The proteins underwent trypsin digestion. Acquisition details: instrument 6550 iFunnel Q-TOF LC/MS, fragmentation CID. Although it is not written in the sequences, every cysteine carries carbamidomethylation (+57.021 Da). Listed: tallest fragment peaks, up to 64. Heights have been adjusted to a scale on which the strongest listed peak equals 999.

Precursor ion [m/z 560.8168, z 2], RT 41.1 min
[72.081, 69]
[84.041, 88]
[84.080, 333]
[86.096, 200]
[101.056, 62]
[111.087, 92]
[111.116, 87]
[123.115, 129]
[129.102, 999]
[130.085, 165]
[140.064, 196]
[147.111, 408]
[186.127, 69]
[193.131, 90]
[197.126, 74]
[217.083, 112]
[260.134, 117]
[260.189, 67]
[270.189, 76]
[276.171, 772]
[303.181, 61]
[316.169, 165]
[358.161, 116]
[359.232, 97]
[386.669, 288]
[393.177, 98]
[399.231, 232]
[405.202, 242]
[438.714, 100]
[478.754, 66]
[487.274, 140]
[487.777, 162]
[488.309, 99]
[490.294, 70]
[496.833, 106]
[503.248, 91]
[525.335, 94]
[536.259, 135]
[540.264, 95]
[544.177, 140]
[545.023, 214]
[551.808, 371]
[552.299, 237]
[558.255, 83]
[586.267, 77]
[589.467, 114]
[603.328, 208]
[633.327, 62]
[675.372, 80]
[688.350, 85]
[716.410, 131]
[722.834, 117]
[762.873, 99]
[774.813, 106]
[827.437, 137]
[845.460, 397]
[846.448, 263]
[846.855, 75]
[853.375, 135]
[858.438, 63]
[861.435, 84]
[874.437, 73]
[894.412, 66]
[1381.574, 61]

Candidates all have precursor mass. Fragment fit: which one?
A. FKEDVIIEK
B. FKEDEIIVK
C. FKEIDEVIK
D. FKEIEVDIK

Best fit: C
Matched b and y ions by option: 5 for A, 5 for B, 9 for C and 7 for D.

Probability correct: 99%
Fragment matches:
m/z 147.111: y1+
m/z 488.309: y4+
m/z 603.328: y5+
m/z 716.410: y6+
m/z 845.460: y7+
m/z 487.274: y8++
m/z 276.171: b2+
m/z 633.327: b5+
m/z 861.435: b7+
m/z 129.102: y1-H2O+
m/z 130.085: y1-NH3+
m/z 827.437: y7-H2O+
m/z 478.754: b8-H2O++
m/z 551.808: parent-H2O++
m/z 552.299: parent-NH3++
m/z 358.161: int(EID)
m/z 72.081: imm(V)
m/z 84.080: imm(K-NH3)
m/z 86.096: imm(L/I)
m/z 487.777: y8++ 13C